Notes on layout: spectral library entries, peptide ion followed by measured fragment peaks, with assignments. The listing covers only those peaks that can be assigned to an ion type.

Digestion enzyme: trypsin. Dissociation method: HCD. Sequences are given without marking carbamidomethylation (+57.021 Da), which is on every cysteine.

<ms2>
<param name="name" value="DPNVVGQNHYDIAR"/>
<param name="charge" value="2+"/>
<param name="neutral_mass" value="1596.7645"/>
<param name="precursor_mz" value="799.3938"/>
<mass>110.072 136.076 175.119 213.088 327.130 359.242 398.205 426.199 586.800 774.388 888.442 1056.492 1073.512 1172.578</mass>
<ab>30 32 33 28 53 25 25 44 17 20 18 16 100 64</ab>
<ann>"imm(H)" "imm(Y)" "y1" "b2" "b3" "y3" "a4" "b4" "y10^2" "y6" "y7" "y9-NH3" "y9" "y10"</ann>
</ms2>
Estimated confidence: secure

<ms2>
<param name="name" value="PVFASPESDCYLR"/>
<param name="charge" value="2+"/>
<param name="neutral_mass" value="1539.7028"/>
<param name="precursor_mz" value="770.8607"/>
<mass>120.081 136.076 169.134 175.119 185.093 197.129 219.113 247.144 256.130 306.148 344.197 387.239 415.236 502.264 520.231 563.744 611.298 813.355 942.394 1039.453 1126.486 1197.526 1344.591</mass>
<ab>28 7 100 12 7 75 8 5 10 7 29 4 12 6 10 5 22 11 5 63 37 30 42</ab>
<ann>"imm(F)" "imm(Y)" "a2" "y1" "internal-SP" "b2" "internal-FA" "internal-VF" "internal-ASP" "internal-FAS" "b3" "a4" "b4" "b5" "y8^2" "y9^2" "y4" "y6" "y7" "y8" "y9" "y10" "y11"</ann>
</ms2>
Estimated confidence: secure